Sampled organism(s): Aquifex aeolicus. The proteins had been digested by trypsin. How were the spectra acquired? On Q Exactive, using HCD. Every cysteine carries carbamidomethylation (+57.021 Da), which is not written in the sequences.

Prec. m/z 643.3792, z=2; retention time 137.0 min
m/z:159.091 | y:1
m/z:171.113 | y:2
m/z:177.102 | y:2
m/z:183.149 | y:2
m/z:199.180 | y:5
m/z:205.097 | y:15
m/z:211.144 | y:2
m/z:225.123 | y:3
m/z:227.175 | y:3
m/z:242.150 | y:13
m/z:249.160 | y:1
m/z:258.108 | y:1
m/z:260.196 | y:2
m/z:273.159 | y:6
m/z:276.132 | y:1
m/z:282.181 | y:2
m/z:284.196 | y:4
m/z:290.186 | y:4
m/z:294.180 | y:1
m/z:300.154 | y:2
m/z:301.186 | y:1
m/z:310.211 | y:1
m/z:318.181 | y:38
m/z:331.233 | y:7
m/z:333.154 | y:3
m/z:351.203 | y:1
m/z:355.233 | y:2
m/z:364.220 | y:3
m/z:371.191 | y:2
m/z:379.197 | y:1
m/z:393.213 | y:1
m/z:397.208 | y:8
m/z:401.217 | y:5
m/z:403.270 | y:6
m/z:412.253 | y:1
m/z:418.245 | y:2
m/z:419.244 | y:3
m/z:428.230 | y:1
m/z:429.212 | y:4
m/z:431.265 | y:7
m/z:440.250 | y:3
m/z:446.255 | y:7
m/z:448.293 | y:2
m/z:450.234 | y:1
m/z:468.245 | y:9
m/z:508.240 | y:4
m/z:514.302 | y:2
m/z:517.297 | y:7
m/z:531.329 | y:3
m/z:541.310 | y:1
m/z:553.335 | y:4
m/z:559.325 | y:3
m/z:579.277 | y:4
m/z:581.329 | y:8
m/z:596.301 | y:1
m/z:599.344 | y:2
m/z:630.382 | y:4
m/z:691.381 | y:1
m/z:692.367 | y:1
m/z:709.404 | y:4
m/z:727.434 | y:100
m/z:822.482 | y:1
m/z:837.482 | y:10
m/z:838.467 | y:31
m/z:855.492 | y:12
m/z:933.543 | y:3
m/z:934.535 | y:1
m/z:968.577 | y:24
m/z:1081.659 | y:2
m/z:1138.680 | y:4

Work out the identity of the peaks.
ion	m/z
y2 +LK	260.196
y3 +A	331.233
y5 +AD	517.297
y6 +L	630.382
y7 +P	727.434
y7^2	364.220
y8 +Q	855.492
y9 +L	968.577
y10 +I	1081.659
y11 +G	1138.680
b2 +FG	205.097
b3 +I	318.181
b4 +L	431.265
b5 +Q	559.325
y8-H2O	837.482
y8-NH3	838.467
y8-H2O^2	419.244
b5-H2O	541.310
b8-H2O	822.482
a2	177.102
a3	290.186
a4	403.270
a5	531.329
GI internal	171.113
PL-CO internal	183.149
IL-CO internal	199.180
PL internal	211.144
IL internal	227.175
LQ internal	242.150
ADA internal	258.108
PLA internal	282.181
GIL internal	284.196
LAD internal	300.154
ILQ internal	355.233
LADA internal	371.191
PLAD internal	397.208
GILQ internal	412.253
PLADA internal	468.245
PLADAL internal	581.329

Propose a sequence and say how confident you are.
{"FGILQPLADALK": 0.99}

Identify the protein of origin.
NADH-quinone oxidoreductase subunit H (nuoH, O67336), residues 52 to 63.

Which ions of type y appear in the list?
y2, y3, y5, y6, y7, y8, y9, y10 and y11.